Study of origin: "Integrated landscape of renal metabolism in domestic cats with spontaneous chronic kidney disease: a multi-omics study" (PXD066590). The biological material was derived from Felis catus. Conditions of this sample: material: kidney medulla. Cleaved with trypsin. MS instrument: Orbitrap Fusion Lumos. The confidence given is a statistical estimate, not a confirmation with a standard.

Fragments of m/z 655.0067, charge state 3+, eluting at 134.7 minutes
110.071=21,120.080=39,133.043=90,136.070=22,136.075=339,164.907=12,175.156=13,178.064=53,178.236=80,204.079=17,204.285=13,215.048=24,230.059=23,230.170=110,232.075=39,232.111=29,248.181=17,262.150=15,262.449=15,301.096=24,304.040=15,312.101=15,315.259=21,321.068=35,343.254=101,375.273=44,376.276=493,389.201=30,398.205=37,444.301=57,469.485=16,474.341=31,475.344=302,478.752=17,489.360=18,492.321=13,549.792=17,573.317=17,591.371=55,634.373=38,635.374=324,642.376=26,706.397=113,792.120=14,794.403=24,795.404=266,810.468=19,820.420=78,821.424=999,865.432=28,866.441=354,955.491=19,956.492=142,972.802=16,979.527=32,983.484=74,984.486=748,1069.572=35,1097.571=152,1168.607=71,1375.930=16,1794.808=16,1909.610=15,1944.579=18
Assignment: [TMT6plex]-ITFDDYIAC[Carbamidomethyl]C[Carbamidomethyl]VK[TMT6plex]
Reliability: very high, 99%
Elemental formula: C82[13C]8H141N17[15N]2O25S2
Calculated monoisotopic mass: 1961.9997 Da
Explained intensity: 83%
Backbone bonds with an ion: 11 of 11
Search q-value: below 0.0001
Residues whose order the peaks leave open: none
Peak identities:
821.424  b5
984.486  b6
376.276  y1
866.441  y5
136.075  Y immonium
635.374  y3
475.344  y2
795.404  y4
1097.571  b7
956.492  a6
706.397  b4
230.170  cleaved tag
343.254  b1
133.043  C(cam) immonium
1168.607  b8
444.301  b2
591.371  b3
232.075  int(AC[Carbamidomethyl])
120.080  F immonium
398.205  y4²⁺
321.068  int(C[Carbamidomethyl]C[Carbamidomethyl])
1069.572  a7
979.527  y6
315.259  a1
204.079  int(AC[Carbamidomethyl]-CO)